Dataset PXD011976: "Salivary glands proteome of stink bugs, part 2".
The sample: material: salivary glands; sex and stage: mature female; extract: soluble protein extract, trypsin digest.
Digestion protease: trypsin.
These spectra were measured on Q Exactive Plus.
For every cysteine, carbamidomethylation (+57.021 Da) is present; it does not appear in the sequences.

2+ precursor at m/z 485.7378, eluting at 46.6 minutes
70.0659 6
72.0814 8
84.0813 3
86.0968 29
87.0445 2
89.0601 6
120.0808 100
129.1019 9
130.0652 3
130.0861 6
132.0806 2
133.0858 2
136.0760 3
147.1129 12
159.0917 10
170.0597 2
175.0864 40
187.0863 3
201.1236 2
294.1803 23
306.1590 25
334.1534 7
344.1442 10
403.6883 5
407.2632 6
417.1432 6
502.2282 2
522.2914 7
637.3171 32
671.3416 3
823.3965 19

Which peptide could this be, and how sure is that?
FWDDIFK, 99%

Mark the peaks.
84.0813: immonium K-NH3, 86.0968: immonium L/I, 120.0808: immonium F, 129.1019: y1-H2O, 130.0861: y1-NH3, 147.1129: y1, 159.0917: immonium W, 294.1803: y2, 306.1590: a2, 334.1534: b2, 344.1442: internal DDI, 403.6883: y6-NH3 2+, 407.2632: y3, 522.2914: y4, 637.3171: y5, 823.3965: y6

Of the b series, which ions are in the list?
b2.